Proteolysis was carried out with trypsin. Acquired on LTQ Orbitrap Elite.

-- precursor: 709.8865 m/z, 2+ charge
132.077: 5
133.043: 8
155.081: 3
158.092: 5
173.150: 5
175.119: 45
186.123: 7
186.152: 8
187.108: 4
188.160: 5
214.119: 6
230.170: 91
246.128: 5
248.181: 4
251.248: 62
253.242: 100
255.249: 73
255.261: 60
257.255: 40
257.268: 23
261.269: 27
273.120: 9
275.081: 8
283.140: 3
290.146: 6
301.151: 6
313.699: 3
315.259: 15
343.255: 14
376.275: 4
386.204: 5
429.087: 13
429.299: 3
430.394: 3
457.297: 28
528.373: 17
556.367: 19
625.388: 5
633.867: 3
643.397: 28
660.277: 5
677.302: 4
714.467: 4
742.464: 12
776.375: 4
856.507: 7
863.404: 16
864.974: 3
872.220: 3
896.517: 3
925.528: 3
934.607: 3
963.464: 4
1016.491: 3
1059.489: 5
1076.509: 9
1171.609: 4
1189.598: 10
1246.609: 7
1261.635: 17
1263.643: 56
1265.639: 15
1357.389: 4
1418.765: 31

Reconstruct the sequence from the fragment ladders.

The precursor ion at m/z 709.8865 carries charge 2+, so its neutral mass is 1417.758 Da.

Stepping through the y ions from the C-terminus, beginning from water plus a proton (19.018):
y1 175.119: +156.101 = R
y2 290.146: +115.027 = D
y? 677.302: +387.156 = residues not identified by this step
y? 776.375: +99.073 = V
y? 863.404: +87.029 = S
y? 1076.509: +213.105 = perhaps G + R, or N + V (order unknown)
Taking the last y ion from MH+ leaves 342.26 = L/I with the terminal +229.16

b series, read from the N-terminus, starting from a proton (1.007):
b1 343.255: +342.248 = L/I with the terminal +229.16
b2 457.297: +114.042 = N
b3 556.367: +99.070 = V
b4 643.397: +87.030 = S
b5 742.464: +99.067 = V
b6 856.507: +114.043 = N

Given the precursor mass, the b ion at 856.507 and the y ion at 290.146 break bonds that are 273.12 apart: perhaps C(+57.02) + L/I, or S + W (order unknown)

Reading, N- to C-terminus: [TMT6plex]-LNVSVN<273.12>DR (unresolved stretches are given as masses). I and L are not distinguished.

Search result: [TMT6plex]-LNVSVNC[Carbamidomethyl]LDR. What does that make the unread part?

273.12: C[Carbamidomethyl]L, 273.115 by calculation
The whole peptide comes to 1417.755 Da, against 1417.758 measured.

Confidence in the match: secure, 99%
Explained peaks: 175.119 [y1]; 290.146 [y2]; 677.302 [y5]; 776.375 [y6]; 863.404 [y7]; 1076.509 [y9]; 343.255 [b1]; 457.297 [b2]; 556.367 [b3]; 643.397 [b4]; 742.464 [b5]; 856.507 [b6]; 158.092 [y1-NH3]; 273.120 [y2-NH3]; 386.204 [y3-NH3]; 660.277 [y5-NH3]; 1059.489 [y9-NH3]; 625.388 [b4-H2O]; 315.259 [a1]; 429.299 [a2]; 528.373 [a3]; 714.467 [a5]; 1418.765 [precursor]; 283.140 [int. NVS-H2O]; 301.151 [int. NVS]; 133.043 [immonium C(cam)]; 230.170 [whole tag]